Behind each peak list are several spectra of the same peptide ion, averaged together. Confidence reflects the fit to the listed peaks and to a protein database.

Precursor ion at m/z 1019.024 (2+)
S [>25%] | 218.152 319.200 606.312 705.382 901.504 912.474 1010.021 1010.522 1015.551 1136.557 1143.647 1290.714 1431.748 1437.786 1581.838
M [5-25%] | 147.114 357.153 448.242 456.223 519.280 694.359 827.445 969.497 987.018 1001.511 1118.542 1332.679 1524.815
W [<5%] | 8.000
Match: VNGNAGSFFKNPVVSAETAK
Confidence: confident
Other possibilities: n/a
Modifications: none
Calculated monoisotopic mass: 2036.0327 Da
Explained intensity: 91%
Protein: UDP-N-acetylenolpyruvoylglucosamine reductase (murB, P08373)
Position in protein: 223-242
Fragment ions: y1 (147.114); y2 (218.152); y3 (319.200); int. NGNA (357.153); y4 (448.242); b5 (456.223); y5 (519.280); y6 (606.312); y7 (705.382); y9 (901.504); y18^2 (912.474); y19^2 (969.497); precursor-18^2 (1010.021); precursor-17^2 (1010.522); y10 (1015.551); b11-18 (1118.542); b11 (1136.557); y11 (1143.647); y12 (1290.714); b13 (1332.679); b14 (1431.748); y13 (1437.786); y14 (1524.815); y15 (1581.838)

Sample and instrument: The sample comes from Escherichia coli. Precursors were fragmented using HCD.